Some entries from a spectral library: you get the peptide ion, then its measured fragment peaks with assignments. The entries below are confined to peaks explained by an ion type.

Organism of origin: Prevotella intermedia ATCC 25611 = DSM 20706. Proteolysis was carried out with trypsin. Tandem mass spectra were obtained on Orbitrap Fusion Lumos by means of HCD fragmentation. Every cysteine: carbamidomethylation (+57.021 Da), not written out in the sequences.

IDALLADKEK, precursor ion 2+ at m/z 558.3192
86.097:77 "imm. L/I"
129.103:15 "y1-H2O"
147.113:5 "y1"
157.134:10 "int(AL-CO)"
159.079:3 "int(DA-CO)"
185.129:8 "int(AL)"
187.073:5 "int(DA)"
201.125:26 "a2"
229.120:76 "b2"
244.131:5 "int(DK)"
258.147:5 "y2-H2O"
272.162:5 "a3"
276.157:5 "y2"
282.147:5 "b3-H2O"
298.216:4 "int(ALL)"
300.158:100 "b3"
315.169:12 "int(ADK)"
352.204:6 "y6^2"
385.248:16 "a4"
404.254:18 "y3"
408.747:5 "y7^2"
413.243:25 "b4"
444.212:6 "int(ADKE)"
444.267:19 "y8^2"
501.780:13 "y9^2"
519.282:18 "y4"
590.320:49 "y5"
685.398:6 "y6-H2O"
703.405:92 "y6"
816.490:40 "y7"
887.527:53 "y8"
984.543:5 "y9-H2O"
985.539:6 "y9-H2O isotope"
1002.555:53 "y9"
Estimated confidence: 99%

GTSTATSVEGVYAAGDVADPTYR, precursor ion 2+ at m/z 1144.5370
131.081:2 "a2"
175.119:6 "y1"
260.123:3 "int(STA)"
329.147:3 "b4-H2O"
400.182:5 "b5-H2O"
519.254:4 "y4-NH3"
536.283:100 "y4"
634.287:3 "y5-NH3"
651.307:9 "y5"
722.344:6 "y6"
821.414:12 "y7"
936.443:3 "y8"
993.464:12 "y9"
1064.503:11 "y10"
1135.532:12 "y11"
1298.600:18 "y12"
1397.661:10 "y13"
1454.684:5 "y14"
1455.695:7 "y14 isotope"
1565.714:5 "y15-H2O"
1583.731:26 "y15"
1682.800:11 "y16"
1769.826:11 "y17"
1870.878:5 "y18"
Estimated confidence: 99%